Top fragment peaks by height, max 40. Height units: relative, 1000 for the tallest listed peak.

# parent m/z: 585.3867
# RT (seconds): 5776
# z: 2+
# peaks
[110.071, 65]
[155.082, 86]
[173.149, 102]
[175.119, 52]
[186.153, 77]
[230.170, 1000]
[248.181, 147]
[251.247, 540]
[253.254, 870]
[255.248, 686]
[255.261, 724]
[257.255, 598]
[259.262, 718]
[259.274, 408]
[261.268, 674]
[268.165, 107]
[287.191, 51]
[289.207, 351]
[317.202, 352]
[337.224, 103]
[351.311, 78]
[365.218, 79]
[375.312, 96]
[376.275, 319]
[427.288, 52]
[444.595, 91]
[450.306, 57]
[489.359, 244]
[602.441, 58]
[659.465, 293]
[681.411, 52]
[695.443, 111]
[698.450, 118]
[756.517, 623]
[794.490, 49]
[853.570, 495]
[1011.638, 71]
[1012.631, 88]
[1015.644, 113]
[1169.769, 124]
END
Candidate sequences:
1. [TMT6plex]-SPPGLLK[TMT6plex] | almost certain, 99%
Molecular formula: C49[13C]8H98N10[15N]2O13
Theoretical neutral mass: 1168.7585 Da
Explained intensity: 38%
Backbone bonds with an ion: 6 of 6
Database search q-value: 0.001
What each peak is: y1 at 376.275 | y2 at 489.359 | y3 at 602.441 | y4 at 659.465 | y5 at 756.517 | y6 at 853.570 | y6^2 at 427.288 | b1 at 317.202 | b5 at 681.411 | b6 at 794.490 | a1 at 289.207 | precursor at 1169.769 | internal PGL at 268.165 | internal PPGL at 365.218 | tag ion at 230.170

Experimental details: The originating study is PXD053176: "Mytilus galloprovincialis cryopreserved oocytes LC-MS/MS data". organism=Mytilus galloprovincialis. Proteins were cut into peptides with trypsin. The mass spectrometer used for acquisition was LTQ Orbitrap Elite.